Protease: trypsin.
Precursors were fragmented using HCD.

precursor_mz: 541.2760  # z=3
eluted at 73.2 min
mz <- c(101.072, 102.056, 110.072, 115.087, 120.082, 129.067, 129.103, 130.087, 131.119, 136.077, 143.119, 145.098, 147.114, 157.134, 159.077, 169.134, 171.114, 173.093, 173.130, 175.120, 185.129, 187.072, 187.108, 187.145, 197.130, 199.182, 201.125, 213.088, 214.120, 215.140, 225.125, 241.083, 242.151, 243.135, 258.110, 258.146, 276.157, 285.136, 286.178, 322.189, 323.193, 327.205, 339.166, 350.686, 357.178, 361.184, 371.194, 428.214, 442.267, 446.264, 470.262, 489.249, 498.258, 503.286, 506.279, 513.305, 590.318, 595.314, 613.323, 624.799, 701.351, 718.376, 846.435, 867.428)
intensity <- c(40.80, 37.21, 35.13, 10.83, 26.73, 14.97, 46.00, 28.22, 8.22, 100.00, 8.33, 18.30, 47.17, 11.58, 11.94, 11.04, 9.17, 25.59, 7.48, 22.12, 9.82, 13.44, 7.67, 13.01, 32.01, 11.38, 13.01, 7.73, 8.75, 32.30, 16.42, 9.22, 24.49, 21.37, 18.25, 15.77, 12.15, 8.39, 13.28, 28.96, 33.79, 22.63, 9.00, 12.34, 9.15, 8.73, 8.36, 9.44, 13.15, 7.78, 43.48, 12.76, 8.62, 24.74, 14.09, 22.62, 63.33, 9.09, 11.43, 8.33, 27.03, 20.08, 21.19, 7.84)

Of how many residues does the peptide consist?
Residue count: 15.

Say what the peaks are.
101.072 -> imm(Q); 102.056 -> a1; 129.067 -> int(GA); 129.103 -> y1-H2O; 130.087 -> y1-NH3; 136.077 -> imm(Y); 143.119 -> int(GL-CO); 147.114 -> y1; 171.114 -> int(GL); 215.140 -> a2; 225.125 -> b2-H2O; 242.151 -> int(IQ); 243.135 -> b2; 258.110 -> int(QE); 258.146 -> y2-H2O; 276.157 -> y2; 350.686 -> y7-H2O++; 357.178 -> int(GGLE); 371.194 -> int(IQE); 446.264 -> y4; 503.286 -> y5; 590.318 -> y6; 595.314 -> b5-H2O; 613.323 -> b5; 624.799 -> y12-H2O++; 701.351 -> y7-NH3; 718.376 -> y7; 846.435 -> y9

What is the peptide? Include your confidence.
* ELIQEYGAQSGGLEK (0.99)

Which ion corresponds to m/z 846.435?
You are looking at y9 at m/z 846.435, which corresponds to the last 9 residues (GAQSGGLEK), charge 1+.

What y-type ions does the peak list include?
y1, y2, y4, y5, y6, y7 and y9.

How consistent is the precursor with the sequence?
The m/z should be 541.2738 in theory, so the error is +4.1 ppm.